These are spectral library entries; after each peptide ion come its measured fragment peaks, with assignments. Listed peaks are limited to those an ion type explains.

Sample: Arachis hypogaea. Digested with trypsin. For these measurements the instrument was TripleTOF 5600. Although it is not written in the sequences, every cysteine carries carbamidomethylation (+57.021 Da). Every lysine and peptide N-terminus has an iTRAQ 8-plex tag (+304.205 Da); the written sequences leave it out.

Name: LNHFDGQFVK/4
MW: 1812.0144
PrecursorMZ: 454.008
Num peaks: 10
110.074 88 imm. H
305.212 100 intact tag
335.204 34 b(3)²⁺
349.237 60 y(3)²⁺
418.302 47 b(1)
433.262 65 y(5)-NH3²⁺
451.311 58 y(1)
532.333 93 b(2)
931.492 25 b(5)
1116.571 37 b(7)
How sure: 99%

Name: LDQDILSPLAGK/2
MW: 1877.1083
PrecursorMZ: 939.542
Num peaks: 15
418.302 66 b(1)
451.309 64 y(1)
508.344 60 y(2)
533.318 100 b(2)
579.370 41 y(3)
661.377 33 b(3)
776.422 69 b(4)
789.522 31 y(5)
876.532 33 y(6)
889.487 48 b(5)
930.542 30 precursor-H2O²⁺
1002.563 64 b(6)
1089.602 67 b(7)
1345.808 33 y(10)
1460.819 35 y(11)
How sure: 90%

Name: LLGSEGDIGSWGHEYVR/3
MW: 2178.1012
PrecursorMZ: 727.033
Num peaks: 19
110.072 30 imm. H
159.092 56 imm. W
175.120 35 y(1)
195.087 20 int. GH
267.108 11 int. HE
305.210 22 intact tag
324.131 20 int. GHE
390.306 11 a(1)
418.292 100 b(1)
437.246 29 y(3)
531.372 21 b(2)
566.284 30 y(4)
588.399 26 b(3)
703.340 17 y(5)
760.371 67 y(6)
946.455 19 y(7)
976.544 31 b(7)
1033.483 16 y(8)
1090.511 23 y(9)
How sure: 99%